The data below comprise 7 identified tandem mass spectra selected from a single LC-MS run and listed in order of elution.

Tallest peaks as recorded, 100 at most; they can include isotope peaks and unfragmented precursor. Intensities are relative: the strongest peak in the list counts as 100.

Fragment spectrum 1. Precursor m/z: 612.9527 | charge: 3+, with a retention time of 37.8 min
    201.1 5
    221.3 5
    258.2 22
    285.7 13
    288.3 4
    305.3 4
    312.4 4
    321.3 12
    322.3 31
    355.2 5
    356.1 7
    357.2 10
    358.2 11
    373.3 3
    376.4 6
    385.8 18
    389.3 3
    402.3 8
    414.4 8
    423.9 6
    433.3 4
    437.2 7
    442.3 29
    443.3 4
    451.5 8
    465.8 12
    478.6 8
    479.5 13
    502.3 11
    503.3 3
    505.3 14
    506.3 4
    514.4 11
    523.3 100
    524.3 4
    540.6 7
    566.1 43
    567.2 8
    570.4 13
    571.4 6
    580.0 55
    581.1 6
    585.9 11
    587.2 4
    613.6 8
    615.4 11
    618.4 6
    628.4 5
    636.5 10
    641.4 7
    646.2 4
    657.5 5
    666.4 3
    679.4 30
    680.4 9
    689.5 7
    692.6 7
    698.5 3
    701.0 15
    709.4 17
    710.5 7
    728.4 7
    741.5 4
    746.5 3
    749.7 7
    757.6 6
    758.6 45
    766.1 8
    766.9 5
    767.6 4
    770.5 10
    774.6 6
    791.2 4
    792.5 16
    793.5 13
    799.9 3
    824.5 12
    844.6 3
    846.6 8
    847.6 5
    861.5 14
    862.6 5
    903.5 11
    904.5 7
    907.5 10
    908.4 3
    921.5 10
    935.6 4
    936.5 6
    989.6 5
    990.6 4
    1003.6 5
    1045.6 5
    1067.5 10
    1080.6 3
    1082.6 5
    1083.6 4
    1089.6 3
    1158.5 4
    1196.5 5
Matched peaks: y2 = 322.3, y3 = 437.2, y4 = 566.1, y5 = 679.4, y6 = 792.5, y7 = 907.5, y8 = 1067.5, y9 = 1196.5, y11++ = 698.5, b1 = 442.3, b2 = 570.4, b2++ = 285.7, b3 = 641.4, b3++ = 321.3, b4 = 770.5, b4++ = 385.8, b5++ = 465.8, b6 = 1045.6, b6++ = 523.3, b7 = 1158.5, b7++ = 580.0, b8++ = 636.5, b9++ = 701.0, b10++ = 758.6, b6-H2O++ = 514.4, a1 = 414.4, b1 iso1 = 443.3, y4 iso1 = 567.2, b2 iso1 = 571.4, y5 iso1 = 680.4, y7 iso1 = 908.4
Proposed peptide: [+304.2054]-HQAEC[+57.0215]DLLEDM[+15.9949]R
Reliability: very high, 99%
Calculated mass: 1835.8449 Da | Error: -4.7 ppm | Residues whose order the peaks leave open: M11-R12

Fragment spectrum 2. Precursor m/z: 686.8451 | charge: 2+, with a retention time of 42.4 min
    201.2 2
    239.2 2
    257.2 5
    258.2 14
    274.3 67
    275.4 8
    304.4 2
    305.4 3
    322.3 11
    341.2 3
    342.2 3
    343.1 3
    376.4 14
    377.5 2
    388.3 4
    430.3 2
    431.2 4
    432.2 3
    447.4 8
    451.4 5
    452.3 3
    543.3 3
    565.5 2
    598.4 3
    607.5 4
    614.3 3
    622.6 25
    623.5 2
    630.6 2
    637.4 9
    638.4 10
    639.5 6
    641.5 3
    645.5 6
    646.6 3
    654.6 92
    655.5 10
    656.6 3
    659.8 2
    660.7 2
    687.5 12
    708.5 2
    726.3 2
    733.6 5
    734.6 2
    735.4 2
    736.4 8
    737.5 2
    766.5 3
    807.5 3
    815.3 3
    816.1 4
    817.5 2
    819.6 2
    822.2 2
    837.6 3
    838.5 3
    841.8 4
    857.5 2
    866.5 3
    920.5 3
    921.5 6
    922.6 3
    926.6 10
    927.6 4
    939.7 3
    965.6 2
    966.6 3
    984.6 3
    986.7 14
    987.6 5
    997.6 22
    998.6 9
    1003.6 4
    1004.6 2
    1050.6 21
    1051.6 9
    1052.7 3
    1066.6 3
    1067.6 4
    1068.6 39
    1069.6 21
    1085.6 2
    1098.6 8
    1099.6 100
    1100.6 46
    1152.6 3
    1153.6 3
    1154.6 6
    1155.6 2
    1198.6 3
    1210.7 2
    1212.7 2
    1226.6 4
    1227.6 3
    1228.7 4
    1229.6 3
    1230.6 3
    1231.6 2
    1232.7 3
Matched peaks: y2 = 274.3, y5 = 637.4, y6 = 766.5, y7 = 926.6, y8 = 997.6, b1 = 376.4, b2 = 447.4, b3 = 607.5, b4 = 736.4, b5 = 837.6, b6 = 984.6, b7 = 1099.6, b8 = 1198.6, y2-NH3 = 257.2, b6-H2O = 966.6, b1 iso1 = 377.5, b4 iso1 = 737.5, y7 iso1 = 927.6, y8 iso1 = 998.6, b7 iso1 = 1100.6
Proposed peptide: [+304.2054]-AAC[+57.0215]ETFDVR
Reliability: very high, 99%
Calculated mass: 1371.6760 Da | Error: -0.2 ppm | Residues whose order the peaks leave open: none

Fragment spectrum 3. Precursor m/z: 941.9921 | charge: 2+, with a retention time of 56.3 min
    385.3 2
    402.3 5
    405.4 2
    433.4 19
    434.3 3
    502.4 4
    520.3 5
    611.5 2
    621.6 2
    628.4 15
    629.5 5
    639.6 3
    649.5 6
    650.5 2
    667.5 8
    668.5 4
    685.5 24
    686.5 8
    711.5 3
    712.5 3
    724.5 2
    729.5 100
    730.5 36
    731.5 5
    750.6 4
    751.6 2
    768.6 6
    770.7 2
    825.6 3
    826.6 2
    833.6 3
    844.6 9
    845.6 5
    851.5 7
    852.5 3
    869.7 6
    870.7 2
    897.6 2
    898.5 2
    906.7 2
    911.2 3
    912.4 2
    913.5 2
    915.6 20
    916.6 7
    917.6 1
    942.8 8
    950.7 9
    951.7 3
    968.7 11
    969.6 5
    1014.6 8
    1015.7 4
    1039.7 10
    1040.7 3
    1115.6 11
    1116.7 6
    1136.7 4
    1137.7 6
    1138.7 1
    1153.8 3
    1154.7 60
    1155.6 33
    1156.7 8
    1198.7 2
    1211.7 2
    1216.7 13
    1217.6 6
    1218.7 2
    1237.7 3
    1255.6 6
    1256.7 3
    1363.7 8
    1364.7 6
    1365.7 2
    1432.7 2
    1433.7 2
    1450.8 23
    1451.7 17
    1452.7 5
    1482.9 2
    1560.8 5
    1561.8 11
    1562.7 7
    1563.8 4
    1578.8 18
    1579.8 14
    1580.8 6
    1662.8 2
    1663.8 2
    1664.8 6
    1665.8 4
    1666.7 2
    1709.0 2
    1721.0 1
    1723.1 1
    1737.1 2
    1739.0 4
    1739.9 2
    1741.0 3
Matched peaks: y3 = 402.3, y5 = 628.4, y6 = 729.5, y7 = 844.6, y8 = 915.6, y9 = 1014.6, y10 = 1115.6, y11 = 1216.7, y12 = 1363.7, y13 = 1450.8, b1 = 433.4, b2 = 520.3, b3 = 667.5, b4 = 768.6, b5 = 869.7, b6 = 968.7, b7 = 1039.7, b8 = 1154.7, b9 = 1255.6, b13 = 1709.0, y3-NH3 = 385.3, y5-NH3 = 611.5, y6-H2O = 711.5, y8-H2O = 897.6, y11-H2O = 1198.7, y13-H2O = 1432.7, b2-H2O = 502.4, b3-H2O = 649.5, b4-H2O = 750.6, b5-H2O = 851.5, b6-H2O = 950.7, b8-H2O = 1136.7, b8-NH3 = 1137.7, b9-H2O = 1237.7, b12-NH3 = 1578.8, a1 = 405.4, a3 = 639.6, b1 iso1 = 434.3, y5 iso1 = 629.5, b3 iso1 = 668.5, y6 iso1 = 730.5, y7 iso1 = 845.6, b5 iso1 = 870.7, y8 iso1 = 916.6, b6 iso1 = 969.6, y9 iso1 = 1015.7, b7 iso1 = 1040.7, y10 iso1 = 1116.7, b8-NH3 iso1 = 1138.7, b8 iso1 = 1155.6, y11 iso1 = 1217.6, b9 iso1 = 1256.7, y12 iso1 = 1364.7, y13 iso1 = 1451.7, b12-NH3 iso1 = 1579.8
Proposed peptide: [+304.2054]-QSFTTVADTPENLR
Reliability: very high, 99%
Calculated mass: 1881.9739 Da | Error: -2.3 ppm | Residues whose order the peaks leave open: P10-E11, N12-L13

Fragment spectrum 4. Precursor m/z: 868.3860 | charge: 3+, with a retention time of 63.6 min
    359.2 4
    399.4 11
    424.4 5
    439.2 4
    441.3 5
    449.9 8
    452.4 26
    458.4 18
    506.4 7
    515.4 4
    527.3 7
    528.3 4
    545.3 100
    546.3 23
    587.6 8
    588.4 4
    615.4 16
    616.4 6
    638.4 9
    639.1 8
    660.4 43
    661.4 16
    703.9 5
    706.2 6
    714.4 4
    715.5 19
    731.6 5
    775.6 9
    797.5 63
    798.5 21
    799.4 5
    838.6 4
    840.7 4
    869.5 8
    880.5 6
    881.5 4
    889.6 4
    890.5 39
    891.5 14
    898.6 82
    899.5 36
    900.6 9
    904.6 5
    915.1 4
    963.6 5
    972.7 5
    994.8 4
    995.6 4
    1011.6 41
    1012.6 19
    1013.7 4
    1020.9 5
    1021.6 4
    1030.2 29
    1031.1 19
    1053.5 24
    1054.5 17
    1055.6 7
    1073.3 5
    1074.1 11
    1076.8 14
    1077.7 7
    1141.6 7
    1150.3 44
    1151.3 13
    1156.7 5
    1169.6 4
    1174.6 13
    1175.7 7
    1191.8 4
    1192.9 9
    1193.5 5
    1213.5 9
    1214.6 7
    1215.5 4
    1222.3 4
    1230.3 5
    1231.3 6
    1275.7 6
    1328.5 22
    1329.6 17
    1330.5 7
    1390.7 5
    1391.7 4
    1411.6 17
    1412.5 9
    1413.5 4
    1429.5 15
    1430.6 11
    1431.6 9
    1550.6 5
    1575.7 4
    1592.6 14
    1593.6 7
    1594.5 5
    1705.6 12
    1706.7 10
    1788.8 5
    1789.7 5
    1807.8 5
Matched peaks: y4 = 458.4, y5 = 545.3, y6 = 660.4, y7 = 797.5, y7++ = 399.4, y8 = 898.6, y8++ = 449.9, y9 = 1011.6, y9++ = 506.4, y10 = 1174.6, y11 = 1275.7, y11++ = 638.4, y12 = 1390.7, y13 = 1550.6, y15++ = 915.1, y17++ = 1076.8, b1 = 452.4, b2 = 615.4, b3 = 775.6, b4 = 890.5, b5 = 1053.5, b6 = 1213.5, b7 = 1328.5, b8 = 1429.5, b8++ = 715.5, b9 = 1592.6, b10 = 1705.6, b12++ = 972.7, b13++ = 1030.2, y4-NH3 = 441.3, y8-H2O = 880.5, b8-H2O = 1411.6, b11-H2O = 1788.8, a1 = 424.4, y5 iso1 = 546.3, b2 iso1 = 616.4, y6 iso1 = 661.4, y7 iso1 = 798.5, b4 iso1 = 891.5, y8 iso1 = 899.5, y9 iso1 = 1012.6, b5 iso1 = 1054.5, y10 iso1 = 1175.7, b6 iso1 = 1214.6, b7 iso1 = 1329.6, y12 iso1 = 1391.7, b8-H2O iso1 = 1412.5, b8 iso1 = 1430.6, b9 iso1 = 1593.6, b10 iso1 = 1706.7, b11-H2O iso1 = 1789.7
Proposed peptide: [+304.2054]-FYC[+57.0215]DYC[+57.0215]DTYLTHDSPSVR
Reliability: very high, 99%
Calculated mass: 2602.1411 Da | Error: -1.9 ppm | Residues whose order the peaks leave open: P15-R18

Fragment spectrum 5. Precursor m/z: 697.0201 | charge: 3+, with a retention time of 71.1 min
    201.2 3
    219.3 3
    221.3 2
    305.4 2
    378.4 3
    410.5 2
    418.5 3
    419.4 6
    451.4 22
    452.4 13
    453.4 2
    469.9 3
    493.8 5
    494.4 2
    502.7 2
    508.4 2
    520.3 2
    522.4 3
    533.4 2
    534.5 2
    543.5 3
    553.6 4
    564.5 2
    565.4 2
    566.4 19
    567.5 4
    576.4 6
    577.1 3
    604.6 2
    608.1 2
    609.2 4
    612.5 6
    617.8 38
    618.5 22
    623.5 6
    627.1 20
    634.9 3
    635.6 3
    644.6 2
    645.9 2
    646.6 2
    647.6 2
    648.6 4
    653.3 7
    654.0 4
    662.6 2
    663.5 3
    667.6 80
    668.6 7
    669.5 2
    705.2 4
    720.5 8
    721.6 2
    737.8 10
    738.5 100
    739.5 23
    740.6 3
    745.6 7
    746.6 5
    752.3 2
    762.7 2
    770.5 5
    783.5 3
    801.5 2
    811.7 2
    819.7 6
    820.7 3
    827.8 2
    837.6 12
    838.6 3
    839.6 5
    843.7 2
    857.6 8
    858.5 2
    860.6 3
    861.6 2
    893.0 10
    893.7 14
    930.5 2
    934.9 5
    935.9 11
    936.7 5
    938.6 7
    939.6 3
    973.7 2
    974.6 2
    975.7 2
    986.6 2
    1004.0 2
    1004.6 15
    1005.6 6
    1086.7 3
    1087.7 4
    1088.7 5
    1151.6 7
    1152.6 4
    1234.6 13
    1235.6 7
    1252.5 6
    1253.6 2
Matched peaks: y1 = 451.4, y2 = 566.4, y4 = 738.5, y5 = 837.6, y6 = 938.6, y6++ = 469.9, y7++ = 543.5, b2 = 612.5, b4 = 770.5, b5 = 857.6, b6 = 1004.6, b7 = 1151.6, b7++ = 576.4, b8++ = 627.1, y3-H2O = 663.5, y4-H2O = 720.5, b8-H2O = 1234.6, b8-H2O++ = 617.8, b9-H2O++ = 667.6, y4-H2O iso1 = 721.6, y5 iso1 = 838.6, b5 iso1 = 858.5, y6 iso1 = 939.6, b6 iso1 = 1005.6, b7 iso1 = 1152.6, b8-H2O iso1 = 1235.6
Proposed peptide: [+304.2054]-FC[+57.0215]GTSFFTVGDDK[+304.2054]
Reliability: very high, 99%
Calculated mass: 2088.0448 Da | Error: -3.0 ppm | Residues whose order the peaks leave open: F1-C2, G3-T4, G10-D11

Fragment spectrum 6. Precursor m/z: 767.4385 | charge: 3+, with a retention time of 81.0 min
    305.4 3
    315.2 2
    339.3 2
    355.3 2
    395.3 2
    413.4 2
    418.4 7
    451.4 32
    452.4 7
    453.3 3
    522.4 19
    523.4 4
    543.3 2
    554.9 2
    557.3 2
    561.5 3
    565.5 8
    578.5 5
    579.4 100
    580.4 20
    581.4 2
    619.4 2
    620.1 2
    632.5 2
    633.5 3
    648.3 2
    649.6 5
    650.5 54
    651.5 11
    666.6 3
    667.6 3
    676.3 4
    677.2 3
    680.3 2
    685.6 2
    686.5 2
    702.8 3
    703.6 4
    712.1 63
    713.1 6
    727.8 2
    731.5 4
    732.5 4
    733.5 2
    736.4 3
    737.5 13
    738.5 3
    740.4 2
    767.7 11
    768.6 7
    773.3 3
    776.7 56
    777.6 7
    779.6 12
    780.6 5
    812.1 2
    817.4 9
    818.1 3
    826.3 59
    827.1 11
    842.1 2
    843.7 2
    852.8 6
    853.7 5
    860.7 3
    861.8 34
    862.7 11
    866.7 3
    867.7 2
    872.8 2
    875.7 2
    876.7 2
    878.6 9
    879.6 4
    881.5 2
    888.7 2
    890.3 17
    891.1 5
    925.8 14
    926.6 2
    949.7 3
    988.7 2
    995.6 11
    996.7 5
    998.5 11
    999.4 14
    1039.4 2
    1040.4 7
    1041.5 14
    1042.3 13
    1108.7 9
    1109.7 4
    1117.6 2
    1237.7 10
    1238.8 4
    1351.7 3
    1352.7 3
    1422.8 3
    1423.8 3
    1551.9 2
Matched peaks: y1 = 451.4, y2 = 522.4, y3 = 579.4, y4 = 650.5, y6 = 878.6, y7 = 949.7, b1 = 418.4, b2 = 565.5, b3 = 666.6, b4 = 779.6, b5 = 866.7, b6 = 995.6, b7 = 1108.7, b8 = 1237.7, b8++ = 619.4, b9 = 1351.7, b10 = 1422.8, b10++ = 712.1, b11 = 1551.9, b11++ = 776.7, b12++ = 826.3, b13++ = 861.8, b14++ = 890.3, b15++ = 925.8, y3-H2O = 561.5, y4-NH3 = 633.5, y5-H2O = 731.5, y1 iso1 = 452.4, y3 iso1 = 580.4, y4 iso1 = 651.5, b4 iso1 = 780.6, b5 iso1 = 867.7, y6 iso1 = 879.6, b6 iso1 = 996.7, b7 iso1 = 1109.7, b8 iso1 = 1238.8, b10 iso1 = 1423.8
Proposed peptide: [+304.2054]-LFTLSELENAEVAGAK[+304.2054]
Reliability: very high, 99%
Calculated mass: 2299.2885 Da | Error: +2.3 ppm | Residues whose order the peaks leave open: none

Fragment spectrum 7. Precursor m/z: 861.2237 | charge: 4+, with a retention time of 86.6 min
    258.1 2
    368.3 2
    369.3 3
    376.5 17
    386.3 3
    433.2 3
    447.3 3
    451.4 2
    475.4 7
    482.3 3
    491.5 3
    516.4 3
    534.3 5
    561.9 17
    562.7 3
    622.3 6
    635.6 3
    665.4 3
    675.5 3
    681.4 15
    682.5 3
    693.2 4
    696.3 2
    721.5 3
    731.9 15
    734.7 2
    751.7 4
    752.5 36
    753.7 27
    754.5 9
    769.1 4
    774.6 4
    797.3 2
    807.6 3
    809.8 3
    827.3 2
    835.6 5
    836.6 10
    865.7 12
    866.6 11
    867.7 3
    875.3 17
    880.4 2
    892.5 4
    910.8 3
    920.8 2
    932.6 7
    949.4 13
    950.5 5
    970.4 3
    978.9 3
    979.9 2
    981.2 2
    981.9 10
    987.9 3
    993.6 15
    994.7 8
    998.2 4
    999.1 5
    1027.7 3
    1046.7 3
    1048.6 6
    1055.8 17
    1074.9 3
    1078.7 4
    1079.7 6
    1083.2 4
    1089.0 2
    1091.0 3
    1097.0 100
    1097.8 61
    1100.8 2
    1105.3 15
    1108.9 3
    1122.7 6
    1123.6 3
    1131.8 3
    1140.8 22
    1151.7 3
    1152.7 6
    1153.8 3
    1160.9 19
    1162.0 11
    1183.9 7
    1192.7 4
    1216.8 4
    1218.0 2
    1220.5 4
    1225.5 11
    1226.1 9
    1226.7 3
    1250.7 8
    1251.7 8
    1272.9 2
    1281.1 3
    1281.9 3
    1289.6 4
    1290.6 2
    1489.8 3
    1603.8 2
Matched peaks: y5 = 665.4, y14++ = 949.4, y17++ = 1097.0, y17+++ = 731.9, y18++ = 1160.9, y19++ = 1225.5, b1 = 376.5, b3 = 534.3, b4 = 681.4, b5 = 752.5, b6 = 865.7, b7 = 993.6, b8++ = 561.9, b9 = 1250.7, b3-H2O = 516.4, b4 iso1 = 682.5, b7 iso1 = 994.7, b9 iso1 = 1251.7
Proposed peptide: [+304.2054]-ASAFALQEQPVVNAVIDDATK[+304.2054]EVVYR
Reliability: very high, 99%
Calculated mass: 3440.8765 Da | Error: -3.1 ppm | Residues whose order the peaks leave open: S2-A3, P10-V12, N13-K21, E22-R26

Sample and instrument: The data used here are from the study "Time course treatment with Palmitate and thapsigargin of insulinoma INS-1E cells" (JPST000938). Sample species: Rattus rattus. Sample conditions: material: INS-1E insulinoma cells; strain: INS-1E. For digestion, trypsin was used. Mass spectrometer LTQ Orbitrap Velos, fragmentation CID. Fragment masses are of low resolution, good to about 0.5 m/z.